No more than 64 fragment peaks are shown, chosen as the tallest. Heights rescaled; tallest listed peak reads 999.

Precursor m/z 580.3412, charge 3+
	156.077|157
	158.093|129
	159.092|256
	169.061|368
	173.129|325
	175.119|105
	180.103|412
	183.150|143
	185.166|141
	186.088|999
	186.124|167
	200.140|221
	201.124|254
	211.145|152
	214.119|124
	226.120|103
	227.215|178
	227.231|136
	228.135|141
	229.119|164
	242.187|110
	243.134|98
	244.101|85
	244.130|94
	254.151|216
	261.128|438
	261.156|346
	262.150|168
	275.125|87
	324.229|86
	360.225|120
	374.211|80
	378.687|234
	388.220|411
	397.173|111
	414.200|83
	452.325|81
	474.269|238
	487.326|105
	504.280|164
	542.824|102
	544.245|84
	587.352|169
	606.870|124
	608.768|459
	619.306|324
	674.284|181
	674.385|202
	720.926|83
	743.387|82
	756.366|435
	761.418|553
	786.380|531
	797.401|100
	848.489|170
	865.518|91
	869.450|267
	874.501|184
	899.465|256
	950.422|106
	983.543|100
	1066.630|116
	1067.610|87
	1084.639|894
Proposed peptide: ANIDLKPLLSSLNVNK
Certainty: 99%
Alternative assignments: none close
PTMs: none | Calculated mass: 1737.9989 Da | Precursor error: +1.7 ppm | Cleavages seen: 12 of 15 | Stretches of unproven order: A1-N2, P7-L8, N15-K16
Interpreted peaks:
	156.077|157 = unassigned
	158.093|129 = a2
	159.092|256 = unassigned
	169.061|368 = b2-17
	173.129|325 = unassigned
	175.119|105 = unassigned
	180.103|412 = unassigned
	183.150|143 = unassigned
	185.166|141 = unassigned
	186.088|999 = b2
	186.124|167 = unassigned
	200.140|221 = unassigned
	201.124|254 = unassigned
	211.145|152 = unassigned
	214.119|124 = unassigned
	226.120|103 = unassigned
	227.215|178 = unassigned
	227.231|136 = unassigned
	228.135|141 = unassigned
	229.119|164 = unassigned
	242.187|110 = unassigned
	243.134|98 = unassigned
	244.101|85 = unassigned
	244.130|94 = y2-17
	254.151|216 = unassigned
	261.128|438 = unassigned
	261.156|346 = y2
	262.150|168 = unassigned
	275.125|87 = unassigned
	324.229|86 = internal PLL
	360.225|120 = y3
	374.211|80 = unassigned
	378.687|234 = unassigned
	388.220|411 = unassigned
	397.173|111 = b4-17
	414.200|83 = b4
	452.325|81 = internal LKPL
	474.269|238 = y4
	487.326|105 = unassigned
	504.280|164 = unassigned
	542.824|102 = y10^2
	544.245|84 = unassigned
	587.352|169 = y5
	606.870|124 = y11^2
	608.768|459 = unassigned
	619.306|324 = unassigned
	674.284|181 = unassigned
	674.385|202 = y6
	720.926|83 = y13^2
	743.387|82 = unassigned
	756.366|435 = unassigned
	761.418|553 = y7
	786.380|531 = unassigned
	797.401|100 = unassigned
	848.489|170 = b8-17
	865.518|91 = b8
	869.450|267 = unassigned
	874.501|184 = y8
	899.465|256 = unassigned
	950.422|106 = unassigned
	983.543|100 = unassigned
	1066.630|116 = y10-18
	1067.610|87 = y10-17
	1084.639|894 = y10
Probably mixed in: KQELEEILHDLESR (3+), giving y1 175.119, y2 262.150, y4 504.280, y5 619.306, y6 756.366, y7 869.450, b8 983.543

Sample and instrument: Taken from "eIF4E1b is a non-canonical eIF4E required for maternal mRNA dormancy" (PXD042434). Biological source: Danio rerio. Proteolysis was carried out with trypsin. Frag. method: HCD.